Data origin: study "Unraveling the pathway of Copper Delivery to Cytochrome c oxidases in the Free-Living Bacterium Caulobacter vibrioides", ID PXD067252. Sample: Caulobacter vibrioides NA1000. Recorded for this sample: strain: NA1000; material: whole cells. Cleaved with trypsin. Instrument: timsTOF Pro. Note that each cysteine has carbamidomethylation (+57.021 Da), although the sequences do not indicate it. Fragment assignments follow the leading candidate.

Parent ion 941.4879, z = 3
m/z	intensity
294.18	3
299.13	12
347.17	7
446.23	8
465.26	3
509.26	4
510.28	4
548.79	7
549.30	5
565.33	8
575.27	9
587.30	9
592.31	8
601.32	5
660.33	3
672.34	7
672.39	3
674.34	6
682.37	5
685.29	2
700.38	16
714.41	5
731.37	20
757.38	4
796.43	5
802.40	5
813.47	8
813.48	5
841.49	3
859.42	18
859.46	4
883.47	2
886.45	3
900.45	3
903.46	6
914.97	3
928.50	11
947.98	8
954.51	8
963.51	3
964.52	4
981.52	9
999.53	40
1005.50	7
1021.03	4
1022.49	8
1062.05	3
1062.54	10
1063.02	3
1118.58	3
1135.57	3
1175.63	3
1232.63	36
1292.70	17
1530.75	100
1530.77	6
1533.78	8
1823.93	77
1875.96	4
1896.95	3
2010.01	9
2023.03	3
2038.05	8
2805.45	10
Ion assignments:
y3: 347.17
y4: 446.23
y5: 575.27
y6: 674.34
y7: 731.37
y8: 802.40
y9: 859.42
y10: 1022.49
y11: 1135.57
y12: 1232.63
y13^2: 660.33
y15: 1530.75
y18: 1823.93
y19^2: 947.98
y20: 2010.01
y20^2: 1005.50
y21^2: 1062.05
y22^2: 1118.58
b6: 587.30
b7: 700.38
b8: 813.47
b9: 928.50
b10: 999.53
b13: 1292.70
y18-H2O^2: 903.46
b7-H2O: 682.37
b10-H2O: 981.52
b12-H2O: 1175.63
a7: 672.39
internal PPV: 294.18
internal PNS: 299.13
Interpretation: VSGTELLLDAPPVPNSPLYGAGVEVGDR
ID confidence: firm
Chemical formula: C125H200N32O42; Monoisotopic mass: 2821.4498 Da; Precursor mass error: -2.8 ppm; Matched intensity: 74%; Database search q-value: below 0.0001; Protein match: M61 glycyl aminopeptidase (CCNA_02622, A0A0H3CCL1); Protein positions: 508-535; Organism: Caulobacter vibrioides; Measured neutral mass: 2821.442 Da